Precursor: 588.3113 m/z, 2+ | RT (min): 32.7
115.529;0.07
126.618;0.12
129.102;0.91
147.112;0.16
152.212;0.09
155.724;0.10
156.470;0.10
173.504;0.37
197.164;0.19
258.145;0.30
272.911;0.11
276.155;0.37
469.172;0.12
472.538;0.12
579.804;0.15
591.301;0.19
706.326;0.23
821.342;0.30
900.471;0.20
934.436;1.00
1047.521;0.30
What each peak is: 147.112 (y1 +K) | 276.155 (y2 +E) | 591.301 (y5 +LSD) | 706.326 (y6 +D) | 821.342 (y7 +D) | 934.436 (y8 +I) | 1047.521 (y9 +I) | 900.471 (b8) | 129.102 (y1-H2O) | 258.145 (y2-H2O) | 579.804 (prec-NH3^2+)
Call: KIIDDLSDEK (confidence 0.99)
Chemical formula: C50H86N12O20
Monoisotopic mass: 1174.6081 Da
Error: -0.1 ppm
Intensity explained: 75%
Cleavages seen: 7 of 9
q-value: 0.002
Species: Mytilus edulis
Observed mass: 1174.608 Da

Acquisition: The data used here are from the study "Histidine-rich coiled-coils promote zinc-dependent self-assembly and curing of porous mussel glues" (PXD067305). Sample: Mytilus edulis. Proteolytic enzyme: trypsin. Acquisition was done on Orbitrap Fusion.